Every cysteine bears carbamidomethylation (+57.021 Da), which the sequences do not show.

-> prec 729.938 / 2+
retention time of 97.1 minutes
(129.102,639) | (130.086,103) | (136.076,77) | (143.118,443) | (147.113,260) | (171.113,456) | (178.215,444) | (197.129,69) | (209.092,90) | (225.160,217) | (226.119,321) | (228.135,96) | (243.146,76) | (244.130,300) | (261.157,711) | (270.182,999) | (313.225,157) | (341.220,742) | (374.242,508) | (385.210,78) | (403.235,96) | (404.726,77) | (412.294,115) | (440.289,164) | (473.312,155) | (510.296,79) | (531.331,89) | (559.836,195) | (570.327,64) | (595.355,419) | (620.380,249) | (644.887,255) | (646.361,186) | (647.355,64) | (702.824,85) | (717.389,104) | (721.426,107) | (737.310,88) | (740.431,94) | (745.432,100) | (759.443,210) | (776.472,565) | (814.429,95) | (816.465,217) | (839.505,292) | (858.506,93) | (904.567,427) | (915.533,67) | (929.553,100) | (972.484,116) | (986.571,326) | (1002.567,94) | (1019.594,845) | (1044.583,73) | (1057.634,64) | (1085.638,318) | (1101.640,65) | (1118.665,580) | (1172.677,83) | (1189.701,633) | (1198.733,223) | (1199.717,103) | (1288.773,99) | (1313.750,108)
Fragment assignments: 147.11 (y1 +K) | 261.16 (y2 +N) | 374.24 (y3 +L) | 473.31 (y4 +V) | 620.38 (y5 +F) | 776.47 (y7 +GV) | 904.57 (y8 +K) | 1019.59 (y9 +D) | 510.30 (y9(2+)) | 1118.67 (y10 +V) | 559.84 (y10(2+)) | 1189.70 (y11 +A) | 595.36 (y11(2+)) | 1288.77 (y12 +V) | 644.89 (y12(2+)) | 171.11 (b2 +GL) | 270.18 (b3 +V) | 341.22 (b4 +A) | 440.29 (b5 +V) | 740.43 (b8 +DKG) | 839.51 (b9 +V) | 986.57 (b10 +F) | 1085.64 (b11 +V) | 1198.73 (b12 +L) | 129.10 (y1-18) | 130.09 (y1-17) | 243.15 (y2-18) | 244.13 (y2-17) | 759.44 (y7-17) | 1002.57 (y9-17) | 1101.64 (y10-17) | 1172.68 (y11-17) | 143.12 (a2) | 313.23 (a4) | 412.29 (a5) | 721.43 (p-17(2+)) | 228.14 (internal LN) | 385.21 (internal VAVD) | 403.24 (internal GVFV)
Sequence: GLVAVDKGVFVLNK - secure, 99%
Chemical formula: C68H115N17O18 | Calculated mass: 1457.8606 Da | Explained intensity: 80% | Cleavages seen: 12 of 13 | Neutral mass: 1457.861 Da

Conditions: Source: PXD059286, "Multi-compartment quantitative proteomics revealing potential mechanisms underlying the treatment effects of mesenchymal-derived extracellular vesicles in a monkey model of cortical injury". This sample is of Macaca mulatta origin. Experimental condition: material: depleted plasma; health: cortical injury of primary motor cortex; time: 14 days after injury (before second infusion). Digestion protease: trypsin. MS instrument: Orbitrap Fusion Lumos | fragmentation: HCD.